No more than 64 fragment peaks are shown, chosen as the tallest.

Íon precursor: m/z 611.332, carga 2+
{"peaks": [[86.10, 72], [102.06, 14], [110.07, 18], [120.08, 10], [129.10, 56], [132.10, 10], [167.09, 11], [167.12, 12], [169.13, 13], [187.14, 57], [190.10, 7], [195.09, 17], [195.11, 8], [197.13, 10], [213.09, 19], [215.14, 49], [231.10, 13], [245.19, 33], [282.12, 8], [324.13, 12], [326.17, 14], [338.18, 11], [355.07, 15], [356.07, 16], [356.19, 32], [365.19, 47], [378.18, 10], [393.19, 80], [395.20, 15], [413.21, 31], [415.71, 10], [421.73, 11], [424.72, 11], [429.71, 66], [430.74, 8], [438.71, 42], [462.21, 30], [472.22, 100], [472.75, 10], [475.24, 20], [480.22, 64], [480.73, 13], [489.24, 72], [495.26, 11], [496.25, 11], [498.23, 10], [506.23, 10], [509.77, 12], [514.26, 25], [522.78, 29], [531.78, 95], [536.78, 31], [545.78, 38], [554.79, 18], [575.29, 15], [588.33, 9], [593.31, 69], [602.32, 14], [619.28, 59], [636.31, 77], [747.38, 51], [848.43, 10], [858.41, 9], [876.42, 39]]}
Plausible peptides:
* READFKETLL, 0.99
Calculated mass: 1220.6401 Da
Cleavages seen: 6 of 9
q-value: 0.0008
Ions assigned:
mz,ion
86.10,immonium L/I
102.06,immonium E
120.08,immonium F
132.10,y1
187.14,int TL-CO
197.13,int TL-H2O
213.09,int ET-H2O
215.14,int TL
231.10,int ET
245.19,y2
429.71,b7-H2O^2
438.71,b7^2
472.22,b4
489.24,b8^2
536.78,b9-H2O^2
545.78,b9^2
602.32,precursor-H2O^2
619.28,b5
747.38,b6
848.43,a7
858.41,b7-H2O
876.42,b7

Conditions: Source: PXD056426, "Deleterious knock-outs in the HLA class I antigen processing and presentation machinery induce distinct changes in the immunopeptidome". organism=Homo sapiens. The sample: strain: HAP1; material: cultured cells; extract: HLA class I immunopeptides (W6/32 immunoprecipitation). Data were acquired on peptides that had not been treated with a protease. Note that the data were acquired on Q Exactive HF with HCD fragmentation.